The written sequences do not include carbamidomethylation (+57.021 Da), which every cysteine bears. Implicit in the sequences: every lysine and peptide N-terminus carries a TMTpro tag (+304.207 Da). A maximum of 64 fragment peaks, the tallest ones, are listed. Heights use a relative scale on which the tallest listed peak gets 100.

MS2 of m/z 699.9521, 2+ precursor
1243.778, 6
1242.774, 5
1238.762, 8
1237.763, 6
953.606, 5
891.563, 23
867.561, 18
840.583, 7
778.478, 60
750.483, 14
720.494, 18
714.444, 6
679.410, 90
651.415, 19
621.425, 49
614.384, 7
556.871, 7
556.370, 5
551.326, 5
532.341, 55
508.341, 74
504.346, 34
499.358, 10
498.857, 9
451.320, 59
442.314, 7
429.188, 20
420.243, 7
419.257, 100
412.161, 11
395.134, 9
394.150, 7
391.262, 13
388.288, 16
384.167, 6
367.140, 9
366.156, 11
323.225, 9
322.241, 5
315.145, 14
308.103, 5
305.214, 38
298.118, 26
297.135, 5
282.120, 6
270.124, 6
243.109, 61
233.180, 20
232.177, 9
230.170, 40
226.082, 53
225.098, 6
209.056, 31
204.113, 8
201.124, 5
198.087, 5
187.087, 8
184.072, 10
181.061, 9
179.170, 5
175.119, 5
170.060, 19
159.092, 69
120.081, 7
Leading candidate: NIFVLGK
Conf.: 0.50
Close rivals: NIVFLGK [0.25]
Ion assignments, taking the likeliest candidate:
immonium F: 120.081
intact tag: 305.214
a1: 391.262
b1: 419.257
y1: 451.320
a2: 504.346
y2: 508.341
b2: 532.341
y3: 621.425
a3: 651.415
b3: 679.410
y4: 720.494
a4: 750.483
b4: 778.478
y5: 867.561
b5: 891.563

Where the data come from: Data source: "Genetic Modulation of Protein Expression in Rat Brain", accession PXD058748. Species of origin: Rattus norvegicus. Digestion enzyme: trypsin. Note that the data were acquired on Orbitrap Fusion with HCD fragmentation.